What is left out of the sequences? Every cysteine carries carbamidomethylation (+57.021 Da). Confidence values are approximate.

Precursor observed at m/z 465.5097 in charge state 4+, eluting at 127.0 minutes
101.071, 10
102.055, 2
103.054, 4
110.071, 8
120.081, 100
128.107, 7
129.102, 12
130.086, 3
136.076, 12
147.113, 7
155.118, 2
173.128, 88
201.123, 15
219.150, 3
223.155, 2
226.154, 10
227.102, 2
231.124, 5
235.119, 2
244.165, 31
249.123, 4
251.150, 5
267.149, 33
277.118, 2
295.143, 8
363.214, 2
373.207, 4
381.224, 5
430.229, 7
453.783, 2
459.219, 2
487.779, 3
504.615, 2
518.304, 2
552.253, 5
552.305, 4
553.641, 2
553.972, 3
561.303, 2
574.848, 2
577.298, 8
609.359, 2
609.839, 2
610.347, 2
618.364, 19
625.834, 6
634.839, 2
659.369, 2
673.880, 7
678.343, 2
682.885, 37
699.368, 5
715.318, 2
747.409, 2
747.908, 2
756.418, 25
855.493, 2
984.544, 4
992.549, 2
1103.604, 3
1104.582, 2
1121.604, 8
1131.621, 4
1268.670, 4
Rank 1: TVFFESLERQLKHPK, 0.99
Formula: C86H135N23O23
Precursor error: -0.2 ppm
Backbone bonds with an ion: 10 of 14
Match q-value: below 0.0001
Protein match: Ubiquitin-like modifier-activating enzyme 6 (UBA6, A0AVT1)
Organism: Homo sapiens
Explained peaks: 120.081 (Imm-F) | 173.128 (a(2)) | 682.885 (y(11)²⁺) | 267.149 (internal-FF-CO) | 244.165 (y(2)) | 756.418 (y(12)²⁺) | 618.364 (y(10)²⁺) | 201.123 (b(2)) | 129.102 (y(1)-H2O) | 101.071 (Imm-Q) | 226.154 (y(2)-H2O) | 110.071 (Imm-H) | 295.143 (internal-FF) | 147.113 (y(1)) | 673.880 (y(11)-H2O²⁺) | 381.224 (y(3)) | 249.123 (internal-FE-CO) | 553.972 (y(13)³⁺ 13C) | 130.086 (y(1)-NH3) | 747.908 (y(12)-NH3²⁺) | 504.615 (y(12)³⁺) | 553.641 (y(13)³⁺) | 277.118 (internal-FE) | 574.848 (y(9)²⁺) | 102.055 (Imm-E) | 747.409 (y(12)-H2O²⁺) | 609.359 (y(10)-H2O²⁺) | 235.119 (internal-HP) | 453.783 (y(7)²⁺) | 363.214 (y(3)-H2O) | 518.304 (y(8)²⁺)

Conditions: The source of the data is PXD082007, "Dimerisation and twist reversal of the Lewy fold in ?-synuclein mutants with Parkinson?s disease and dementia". The biological material was derived from Homo sapiens. The protease used was trypsin. Fragmentation: HCD.